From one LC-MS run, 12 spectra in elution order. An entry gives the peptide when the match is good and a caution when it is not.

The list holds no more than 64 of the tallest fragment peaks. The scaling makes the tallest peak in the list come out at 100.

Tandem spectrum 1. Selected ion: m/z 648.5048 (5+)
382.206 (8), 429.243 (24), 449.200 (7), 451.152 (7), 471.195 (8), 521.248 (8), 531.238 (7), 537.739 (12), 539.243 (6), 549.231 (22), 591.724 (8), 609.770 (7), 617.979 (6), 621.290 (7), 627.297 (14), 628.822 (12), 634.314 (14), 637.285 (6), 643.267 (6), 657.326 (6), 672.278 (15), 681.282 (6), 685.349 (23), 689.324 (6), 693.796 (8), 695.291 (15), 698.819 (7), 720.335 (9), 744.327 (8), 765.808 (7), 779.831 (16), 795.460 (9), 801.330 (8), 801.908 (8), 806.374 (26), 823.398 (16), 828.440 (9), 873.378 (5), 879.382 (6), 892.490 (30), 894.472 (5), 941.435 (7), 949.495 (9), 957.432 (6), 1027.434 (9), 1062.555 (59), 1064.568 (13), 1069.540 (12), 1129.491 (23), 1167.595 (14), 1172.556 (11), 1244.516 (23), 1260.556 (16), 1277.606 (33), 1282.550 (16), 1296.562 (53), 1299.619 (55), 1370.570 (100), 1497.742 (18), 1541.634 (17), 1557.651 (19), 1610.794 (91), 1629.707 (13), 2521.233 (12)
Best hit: DGSP(+15.99)GGKGDRGENGSP(+15.99)GAP(+15.99)GAP(+15.99)GHP(+15.99)GPP(+15.99)GPVGPAGK [long shot, 35%]
Peaks accounted for: 429.24 -> y5, 892.49 -> y10, 949.50 -> y11, 1062.56 -> y12, 628.82 -> y14^2+, 685.35 -> y15^2+, 1497.74 -> y17, 1610.79 -> y18, 617.98 -> y21^3+, 1129.49 -> b12, 1557.65 -> b17, 1282.55 -> b14-H2O, 1370.57 -> b15-NH3

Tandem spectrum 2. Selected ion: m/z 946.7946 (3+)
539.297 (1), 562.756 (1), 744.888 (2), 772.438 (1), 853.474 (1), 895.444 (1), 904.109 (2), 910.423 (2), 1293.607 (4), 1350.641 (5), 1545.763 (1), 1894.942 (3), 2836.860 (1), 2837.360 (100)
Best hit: GAP(+15.99)GEKGEGGPP(+15.99)GVAGPP(+15.99)GGSGPAGPP(+15.99)GPQGVK [long shot, 25%]
Peaks accounted for: 539.30 -> y12^2+, 744.89 -> y17^2+, 1545.76 -> y18, 1293.61 -> b15, 1350.64 -> b16

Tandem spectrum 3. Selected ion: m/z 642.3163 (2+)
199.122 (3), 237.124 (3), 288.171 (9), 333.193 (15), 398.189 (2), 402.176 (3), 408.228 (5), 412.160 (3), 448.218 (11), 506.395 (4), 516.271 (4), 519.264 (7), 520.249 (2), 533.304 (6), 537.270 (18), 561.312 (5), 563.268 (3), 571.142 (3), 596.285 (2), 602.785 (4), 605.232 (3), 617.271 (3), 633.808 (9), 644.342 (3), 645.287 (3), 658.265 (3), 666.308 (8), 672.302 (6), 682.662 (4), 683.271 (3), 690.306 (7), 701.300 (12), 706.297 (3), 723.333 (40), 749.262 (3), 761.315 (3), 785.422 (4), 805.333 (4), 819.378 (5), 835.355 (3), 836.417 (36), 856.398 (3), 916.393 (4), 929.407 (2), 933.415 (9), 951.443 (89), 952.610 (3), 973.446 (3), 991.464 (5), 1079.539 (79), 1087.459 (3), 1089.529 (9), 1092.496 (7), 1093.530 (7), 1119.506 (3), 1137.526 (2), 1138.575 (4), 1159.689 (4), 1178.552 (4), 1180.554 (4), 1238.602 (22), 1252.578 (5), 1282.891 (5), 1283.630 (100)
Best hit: (+57.02)-FKDLGEENFK [very likely, 85%]
Molecular formula: C58H86N14O19
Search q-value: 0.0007
Protein: Albumin (ALB, P02768)
Taxon: Homo sapiens
Peaks accounted for: 408.23 -> y3, 537.27 -> y4, 666.31 -> y5, 723.33 -> y6, 836.42 -> y7, 951.44 -> y8, 1079.54 -> y9, 333.19 -> b2, 448.22 -> b3, 1137.53 -> b9, 519.26 -> y4-H2O, 1119.51 -> b9-H2O, 633.81 -> parent-NH3^2+, 1283.63 -> parent

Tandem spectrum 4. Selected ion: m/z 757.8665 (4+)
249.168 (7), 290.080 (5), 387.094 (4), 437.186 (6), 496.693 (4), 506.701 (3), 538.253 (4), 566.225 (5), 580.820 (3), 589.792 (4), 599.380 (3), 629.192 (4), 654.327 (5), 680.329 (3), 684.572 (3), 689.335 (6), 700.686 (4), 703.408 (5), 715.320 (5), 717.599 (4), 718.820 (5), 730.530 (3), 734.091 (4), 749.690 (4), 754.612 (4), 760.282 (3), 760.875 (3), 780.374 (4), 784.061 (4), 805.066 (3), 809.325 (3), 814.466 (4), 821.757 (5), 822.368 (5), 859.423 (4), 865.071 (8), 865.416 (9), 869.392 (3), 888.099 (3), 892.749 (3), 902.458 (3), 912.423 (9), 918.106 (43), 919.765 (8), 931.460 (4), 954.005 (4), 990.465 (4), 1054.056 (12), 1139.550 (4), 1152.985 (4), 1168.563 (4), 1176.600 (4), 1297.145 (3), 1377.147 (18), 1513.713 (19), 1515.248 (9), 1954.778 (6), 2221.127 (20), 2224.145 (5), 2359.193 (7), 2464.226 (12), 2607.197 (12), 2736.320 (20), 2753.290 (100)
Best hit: no reliable match

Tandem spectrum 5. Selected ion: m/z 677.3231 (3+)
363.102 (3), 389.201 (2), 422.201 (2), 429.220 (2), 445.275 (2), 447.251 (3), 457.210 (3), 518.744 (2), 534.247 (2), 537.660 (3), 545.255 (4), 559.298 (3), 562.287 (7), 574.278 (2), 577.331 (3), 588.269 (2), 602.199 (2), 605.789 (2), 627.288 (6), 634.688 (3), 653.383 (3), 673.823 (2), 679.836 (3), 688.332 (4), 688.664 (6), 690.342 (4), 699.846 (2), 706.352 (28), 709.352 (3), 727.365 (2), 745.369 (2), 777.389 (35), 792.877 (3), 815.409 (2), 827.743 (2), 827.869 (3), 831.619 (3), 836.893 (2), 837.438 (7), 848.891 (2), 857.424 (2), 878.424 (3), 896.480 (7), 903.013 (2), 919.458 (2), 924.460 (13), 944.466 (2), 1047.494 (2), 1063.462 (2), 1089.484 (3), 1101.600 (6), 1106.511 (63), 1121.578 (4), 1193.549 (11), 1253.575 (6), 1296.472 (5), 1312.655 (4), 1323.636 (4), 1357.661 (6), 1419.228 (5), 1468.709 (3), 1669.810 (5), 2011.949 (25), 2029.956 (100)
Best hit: RLYGSEAFAT(-18.01)DFQDSAAAK [long shot, 25%]; or RLYGSEAFATD(-18.01)FQDSAAAK [long shot, 15%]
Peaks accounted for, taking the likeliest candidate: 447.25 -> y5, 562.29 -> y6, 690.34 -> y7, 1106.51 -> y11, 1253.58 -> y12, 627.29 -> y12^2+, 706.35 -> b6, 777.39 -> b7, 389.20 -> b7^2+, 924.46 -> b8, 1193.55 -> b11, 1468.71 -> b13, 545.26 -> y6-NH3, 1089.48 -> y11-NH3, 559.30 -> b5-H2O, 688.33 -> b6-H2O, 588.27 -> b11-H2O^2+, 2029.96 -> parent

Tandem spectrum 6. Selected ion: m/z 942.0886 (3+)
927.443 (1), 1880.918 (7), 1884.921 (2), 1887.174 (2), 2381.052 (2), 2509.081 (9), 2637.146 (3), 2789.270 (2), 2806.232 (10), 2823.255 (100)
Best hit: WQEGNVFSC(+57.02)SVMHEALHNHYTQK and a sodium ion in place of a proton (+21.982 Da), position not fixed by the fragments [toss-up, 40%]
Peaks accounted for: 927.44 -> y7

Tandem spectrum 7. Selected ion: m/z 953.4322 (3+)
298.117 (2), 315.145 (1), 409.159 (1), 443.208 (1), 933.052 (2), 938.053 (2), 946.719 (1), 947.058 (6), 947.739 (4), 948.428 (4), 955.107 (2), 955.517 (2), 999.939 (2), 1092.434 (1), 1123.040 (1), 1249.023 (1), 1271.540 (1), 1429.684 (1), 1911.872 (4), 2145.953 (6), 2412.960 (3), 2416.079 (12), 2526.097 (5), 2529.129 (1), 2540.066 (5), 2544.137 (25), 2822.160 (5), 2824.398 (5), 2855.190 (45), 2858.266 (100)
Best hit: WQQGNVFSC(+57.02)SVMHEALH(+57.02)NHYTQK [long shot, 10%]; or WQQGNVFSC(+57.02)SVMHEALHNH(+57.02)YTQK [long shot, 10%]; or WQQGNVFSC(+57.02)SVMH(+57.02)EALHNHYTQK [long shot, 10%]; or WQQGNVFSC(+57.02)SVMHE(+57.02)ALHNHYTQK [long shot, 5%]
Peaks accounted for, taking the likeliest candidate: 1911.87 -> y15, 999.94 -> y16^2+, 2145.95 -> y17, 2416.08 -> y20, 2544.14 -> y21, 315.15 -> b2, 443.21 -> b3, 2526.10 -> y21-H2O, 298.12 -> b2-NH3, 2858.27 -> parent

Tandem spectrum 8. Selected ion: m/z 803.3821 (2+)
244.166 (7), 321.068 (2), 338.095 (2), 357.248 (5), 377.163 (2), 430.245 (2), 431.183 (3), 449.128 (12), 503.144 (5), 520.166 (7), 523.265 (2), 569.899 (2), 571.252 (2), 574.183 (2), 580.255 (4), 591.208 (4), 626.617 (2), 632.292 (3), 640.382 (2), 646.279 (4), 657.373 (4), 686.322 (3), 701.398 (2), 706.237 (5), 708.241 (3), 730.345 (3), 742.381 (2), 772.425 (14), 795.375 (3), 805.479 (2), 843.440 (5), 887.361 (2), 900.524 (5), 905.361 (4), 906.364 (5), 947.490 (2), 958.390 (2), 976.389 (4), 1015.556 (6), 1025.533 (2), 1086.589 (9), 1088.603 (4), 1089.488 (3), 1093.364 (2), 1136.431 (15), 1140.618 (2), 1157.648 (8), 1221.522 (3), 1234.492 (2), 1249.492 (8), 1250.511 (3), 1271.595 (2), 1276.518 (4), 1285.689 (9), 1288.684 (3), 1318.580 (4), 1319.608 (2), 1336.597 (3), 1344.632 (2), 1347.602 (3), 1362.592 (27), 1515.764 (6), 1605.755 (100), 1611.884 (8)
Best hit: C(+57.02)C(+57.02)QAADKAAC(+57.02)LLPK [near certain, 99%]
Molecular formula: C65H112N20O21S3
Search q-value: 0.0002
Protein: Albumin (ALB, P02768)
Taxon: Homo sapiens
Peaks accounted for: 244.17 -> y2, 357.25 -> y3, 701.40 -> y6, 772.43 -> y7, 900.52 -> y8, 1015.56 -> y9, 1086.59 -> y10, 1157.65 -> y11, 1285.69 -> y12, 321.07 -> b2, 449.13 -> b3, 520.17 -> b4, 591.21 -> b5, 706.24 -> b6, 905.36 -> b8, 976.39 -> b9, 1136.43 -> b10, 1249.49 -> b11, 1362.59 -> b12, 1140.62 -> y11-NH3, 503.14 -> b4-NH3, 574.18 -> b5-NH3, 887.36 -> b8-H2O, 958.39 -> b9-H2O, 1605.76 -> parent

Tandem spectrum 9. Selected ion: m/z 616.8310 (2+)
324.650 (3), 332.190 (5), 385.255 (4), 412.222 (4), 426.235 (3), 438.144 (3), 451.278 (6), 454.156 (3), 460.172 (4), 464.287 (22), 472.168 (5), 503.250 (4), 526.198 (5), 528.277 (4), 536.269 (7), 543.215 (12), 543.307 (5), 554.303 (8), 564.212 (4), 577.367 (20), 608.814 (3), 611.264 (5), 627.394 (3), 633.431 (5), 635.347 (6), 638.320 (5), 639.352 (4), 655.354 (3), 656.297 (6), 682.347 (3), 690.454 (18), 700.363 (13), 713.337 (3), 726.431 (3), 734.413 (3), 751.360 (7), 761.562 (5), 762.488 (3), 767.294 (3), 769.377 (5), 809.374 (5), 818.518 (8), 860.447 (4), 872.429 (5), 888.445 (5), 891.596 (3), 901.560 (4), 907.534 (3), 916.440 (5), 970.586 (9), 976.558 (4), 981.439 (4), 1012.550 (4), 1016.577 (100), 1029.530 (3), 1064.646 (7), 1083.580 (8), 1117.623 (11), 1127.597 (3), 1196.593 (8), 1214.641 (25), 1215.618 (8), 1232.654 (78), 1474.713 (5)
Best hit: DTDT(-18.01)GALLFIGK [very likely, 85%]
Molecular formula: C56H89N13O18
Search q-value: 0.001
Peaks accounted for: 464.29 -> y4, 577.37 -> y5, 690.45 -> y6, 818.52 -> y8, 901.56 -> y9, 451.28 -> y9^2+, 1016.58 -> y10, 1117.62 -> y11, 472.17 -> b5, 543.22 -> b6, 656.30 -> b7, 769.38 -> b8, 916.44 -> b9, 1029.53 -> b10, 454.16 -> b5-H2O, 751.36 -> b8-H2O, 888.45 -> a9, 1232.65 -> parent

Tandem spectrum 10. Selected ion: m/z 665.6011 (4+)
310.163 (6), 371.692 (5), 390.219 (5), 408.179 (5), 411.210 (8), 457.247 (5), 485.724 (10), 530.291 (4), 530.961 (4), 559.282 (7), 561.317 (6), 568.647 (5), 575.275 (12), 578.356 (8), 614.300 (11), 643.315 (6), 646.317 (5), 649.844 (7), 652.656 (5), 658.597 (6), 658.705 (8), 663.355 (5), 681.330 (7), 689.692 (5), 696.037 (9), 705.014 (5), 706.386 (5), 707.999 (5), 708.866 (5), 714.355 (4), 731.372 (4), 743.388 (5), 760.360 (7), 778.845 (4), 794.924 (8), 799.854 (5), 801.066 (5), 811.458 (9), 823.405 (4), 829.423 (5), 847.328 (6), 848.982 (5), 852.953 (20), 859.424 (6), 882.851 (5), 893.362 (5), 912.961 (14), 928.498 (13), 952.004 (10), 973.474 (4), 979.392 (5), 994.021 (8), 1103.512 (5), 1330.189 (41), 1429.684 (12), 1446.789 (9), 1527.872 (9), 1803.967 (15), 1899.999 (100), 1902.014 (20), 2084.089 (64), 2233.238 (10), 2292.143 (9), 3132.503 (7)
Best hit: WKNFPSPVDAAFRQ(+0.98)GHNSVFLIK [long shot, 15%]; or WKNFPSPVDAAFRQGHN(+0.98)SVFLIK [long shot, 15%]
Peaks accounted for, taking the likeliest candidate: 1446.79 -> y12, 794.92 -> y14^2+, 530.29 -> y14^3+, 1900.00 -> y17, 994.02 -> y18^2+, 2084.09 -> y19, 823.41 -> b14^2+, 411.21 -> b3-H2O, 371.69 -> b6-H2O^2+, 1330.19 -> parent^2+

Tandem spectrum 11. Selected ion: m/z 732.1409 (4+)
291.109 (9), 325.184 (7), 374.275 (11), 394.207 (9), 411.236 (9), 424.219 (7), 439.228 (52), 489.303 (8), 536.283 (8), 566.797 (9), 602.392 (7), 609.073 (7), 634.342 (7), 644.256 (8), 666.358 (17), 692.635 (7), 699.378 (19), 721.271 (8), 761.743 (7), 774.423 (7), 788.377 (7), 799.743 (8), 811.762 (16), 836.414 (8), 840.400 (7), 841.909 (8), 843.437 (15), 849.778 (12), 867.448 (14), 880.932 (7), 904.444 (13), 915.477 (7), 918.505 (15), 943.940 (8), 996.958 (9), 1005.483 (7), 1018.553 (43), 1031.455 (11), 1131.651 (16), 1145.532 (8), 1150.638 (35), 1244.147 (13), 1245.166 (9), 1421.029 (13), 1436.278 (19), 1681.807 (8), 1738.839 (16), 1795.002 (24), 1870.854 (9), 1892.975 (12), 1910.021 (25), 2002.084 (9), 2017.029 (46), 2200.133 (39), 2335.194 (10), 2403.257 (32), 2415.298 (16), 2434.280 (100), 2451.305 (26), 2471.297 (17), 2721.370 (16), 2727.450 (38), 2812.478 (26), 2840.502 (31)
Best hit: NPNLPPETVDSLK(+162.05)NILTSNNIDVKK [long shot, 30%]
Peaks accounted for: 374.28 -> y3, 489.30 -> y4, 602.39 -> y5, 1018.55 -> y9, 1131.65 -> y10, 1244.15 -> y21^2+, 439.23 -> b4, 536.28 -> b5, 1681.81 -> b14, 411.24 -> a4

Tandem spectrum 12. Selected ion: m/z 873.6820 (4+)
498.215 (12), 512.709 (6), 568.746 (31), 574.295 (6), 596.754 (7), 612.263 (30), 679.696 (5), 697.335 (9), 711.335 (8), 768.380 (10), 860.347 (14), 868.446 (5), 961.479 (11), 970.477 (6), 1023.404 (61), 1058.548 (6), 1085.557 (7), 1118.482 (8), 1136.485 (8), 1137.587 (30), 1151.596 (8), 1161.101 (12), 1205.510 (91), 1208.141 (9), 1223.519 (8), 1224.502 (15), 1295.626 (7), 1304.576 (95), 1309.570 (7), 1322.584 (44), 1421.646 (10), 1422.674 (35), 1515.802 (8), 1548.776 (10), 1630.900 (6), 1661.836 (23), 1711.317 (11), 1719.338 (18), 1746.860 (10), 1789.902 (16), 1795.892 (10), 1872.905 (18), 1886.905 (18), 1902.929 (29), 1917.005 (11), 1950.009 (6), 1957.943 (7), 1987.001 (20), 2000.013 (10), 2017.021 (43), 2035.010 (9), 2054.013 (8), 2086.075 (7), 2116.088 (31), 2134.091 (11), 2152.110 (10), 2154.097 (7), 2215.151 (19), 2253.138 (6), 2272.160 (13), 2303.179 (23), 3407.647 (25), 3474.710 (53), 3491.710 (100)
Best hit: none found

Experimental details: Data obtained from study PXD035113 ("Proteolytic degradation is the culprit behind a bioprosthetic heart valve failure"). Organism(s): Homo sapiens. The study asks which factors drive structural valve deterioration of bioprosthetic heart valves fixed with ethylene glycol diglycidyl ether (EGDE) instead of glutaraldehyde. Proteomes of EGDE-treated bioprosthetic valves explanted because of structural valve deterioration were compared with native aortic valves excised for calcific aortic valve disease. Enzyme used for proteolysis: trypsin. For these measurements the instrument was maXis.